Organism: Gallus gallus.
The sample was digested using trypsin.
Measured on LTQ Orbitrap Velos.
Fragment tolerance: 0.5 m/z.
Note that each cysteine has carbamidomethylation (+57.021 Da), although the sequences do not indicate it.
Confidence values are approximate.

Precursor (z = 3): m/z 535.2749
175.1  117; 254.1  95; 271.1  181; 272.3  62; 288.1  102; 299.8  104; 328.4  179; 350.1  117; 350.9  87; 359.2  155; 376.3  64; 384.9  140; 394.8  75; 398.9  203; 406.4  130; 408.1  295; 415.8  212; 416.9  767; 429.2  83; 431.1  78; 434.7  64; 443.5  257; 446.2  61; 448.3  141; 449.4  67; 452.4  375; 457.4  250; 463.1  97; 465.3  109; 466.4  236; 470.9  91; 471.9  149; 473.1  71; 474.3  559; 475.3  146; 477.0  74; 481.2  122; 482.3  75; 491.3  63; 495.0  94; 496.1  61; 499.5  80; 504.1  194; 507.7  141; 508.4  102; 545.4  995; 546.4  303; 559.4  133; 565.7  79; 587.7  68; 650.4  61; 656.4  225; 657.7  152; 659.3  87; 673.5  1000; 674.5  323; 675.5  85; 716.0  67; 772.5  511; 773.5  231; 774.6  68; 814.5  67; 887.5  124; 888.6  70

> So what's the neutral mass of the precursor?
1602.803 Da. Working: subtract the proton mass 1.00728 from the m/z, then multiply by 3.

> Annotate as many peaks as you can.
y1+ = 175.1, y2+ = 288.1, y3+ = 474.3, y4+ = 545.4, y5+ = 673.5, y6+ = 772.5, y7+ = 887.5, y8++ = 495.0, y10++ = 587.7, b3+ = 431.1, b4+ = 559.4, b6++ = 359.2, b7++ = 416.9, b8++ = 466.4, y5-NH3+ = 656.4, b7-H2O+ = 814.5, y3+ isotope = 475.3, y4+ isotope = 546.4, y5+ isotope = 674.5, y6+ isotope = 773.5, y7+ isotope = 888.6

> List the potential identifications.
NRCKGTDVQAWIR
Probability: 99%